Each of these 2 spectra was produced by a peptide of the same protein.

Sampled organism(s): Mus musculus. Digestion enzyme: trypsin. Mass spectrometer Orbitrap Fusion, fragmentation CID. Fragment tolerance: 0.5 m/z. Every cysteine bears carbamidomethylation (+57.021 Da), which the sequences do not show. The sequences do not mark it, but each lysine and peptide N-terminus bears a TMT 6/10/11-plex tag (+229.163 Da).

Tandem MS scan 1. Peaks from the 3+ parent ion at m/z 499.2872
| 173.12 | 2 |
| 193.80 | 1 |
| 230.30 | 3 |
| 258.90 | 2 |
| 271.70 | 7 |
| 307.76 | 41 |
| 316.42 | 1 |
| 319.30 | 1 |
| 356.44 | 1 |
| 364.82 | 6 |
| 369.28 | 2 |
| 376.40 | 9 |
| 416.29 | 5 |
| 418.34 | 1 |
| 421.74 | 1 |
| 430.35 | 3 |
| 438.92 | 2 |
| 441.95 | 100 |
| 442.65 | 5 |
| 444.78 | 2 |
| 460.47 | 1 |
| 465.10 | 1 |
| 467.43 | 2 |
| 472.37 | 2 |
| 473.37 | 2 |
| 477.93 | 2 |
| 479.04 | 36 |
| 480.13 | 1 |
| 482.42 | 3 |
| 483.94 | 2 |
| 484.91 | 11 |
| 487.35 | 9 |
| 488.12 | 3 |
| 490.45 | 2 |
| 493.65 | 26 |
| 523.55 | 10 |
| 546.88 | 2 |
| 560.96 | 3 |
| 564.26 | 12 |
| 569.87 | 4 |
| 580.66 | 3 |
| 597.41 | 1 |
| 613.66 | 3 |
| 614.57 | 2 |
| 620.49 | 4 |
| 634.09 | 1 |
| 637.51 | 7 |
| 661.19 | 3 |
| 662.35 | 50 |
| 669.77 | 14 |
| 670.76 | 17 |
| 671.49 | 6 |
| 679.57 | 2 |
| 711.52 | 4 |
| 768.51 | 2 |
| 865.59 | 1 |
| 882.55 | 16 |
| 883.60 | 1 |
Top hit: RLDNMNFK
ID confidence: 0.99
Fragment matches: 307.76: b3 2+, 364.82: b4 2+, 376.40: y1, 430.35: b5 2+, 441.95: y5 2+, 482.42: b2-NH3, 487.35: b6 2+, 490.45: y6-H2O 2+, 493.65: parent-H2O 3+, 523.55: y2, 560.96: b7 2+, 620.49: y3-NH3, 637.51: y3, 711.52: b4-NH3, 768.51: y4, 882.55: y5, 883.60: y5 isotope

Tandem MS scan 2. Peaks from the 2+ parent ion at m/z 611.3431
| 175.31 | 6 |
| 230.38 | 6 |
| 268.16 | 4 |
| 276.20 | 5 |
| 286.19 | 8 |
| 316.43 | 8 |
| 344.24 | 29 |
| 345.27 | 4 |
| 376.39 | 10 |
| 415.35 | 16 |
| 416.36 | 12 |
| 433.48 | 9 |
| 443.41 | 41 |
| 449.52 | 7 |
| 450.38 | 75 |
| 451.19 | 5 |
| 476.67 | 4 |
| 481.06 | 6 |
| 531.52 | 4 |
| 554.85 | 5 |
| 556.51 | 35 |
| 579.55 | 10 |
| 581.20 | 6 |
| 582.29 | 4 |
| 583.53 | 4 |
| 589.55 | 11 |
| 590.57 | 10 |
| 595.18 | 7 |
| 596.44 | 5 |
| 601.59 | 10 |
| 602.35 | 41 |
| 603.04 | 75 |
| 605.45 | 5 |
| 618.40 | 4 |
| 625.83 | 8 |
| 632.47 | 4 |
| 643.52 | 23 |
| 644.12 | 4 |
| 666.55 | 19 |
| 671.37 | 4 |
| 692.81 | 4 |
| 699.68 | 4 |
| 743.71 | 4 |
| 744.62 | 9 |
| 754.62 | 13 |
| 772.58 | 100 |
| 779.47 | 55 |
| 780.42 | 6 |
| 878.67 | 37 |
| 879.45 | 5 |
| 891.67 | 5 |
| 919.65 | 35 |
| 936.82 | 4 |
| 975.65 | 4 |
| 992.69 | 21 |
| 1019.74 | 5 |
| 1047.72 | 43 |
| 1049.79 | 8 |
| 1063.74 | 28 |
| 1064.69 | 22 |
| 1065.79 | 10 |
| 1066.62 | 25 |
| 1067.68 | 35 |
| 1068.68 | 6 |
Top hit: NVLSEFQR
ID confidence: 0.99
Fragment matches: 175.31: y1, 286.19: y2-NH3, 316.43: a1, 344.24: b1, 415.35: a2, 443.41: b2, 450.38: y3, 451.19: y3 isotope, 556.51: b3, 579.55: y4, 602.35: parent-H2O 2+, 643.52: b4, 666.55: y5, 744.62: a5, 754.62: b5-H2O, 772.58: b5, 779.47: y6, 780.42: y6 isotope, 878.67: y7, 891.67: a6, 919.65: b6, 1019.74: a7, 1047.72: b7

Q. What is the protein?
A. Dystrophin (Dmd, P11531).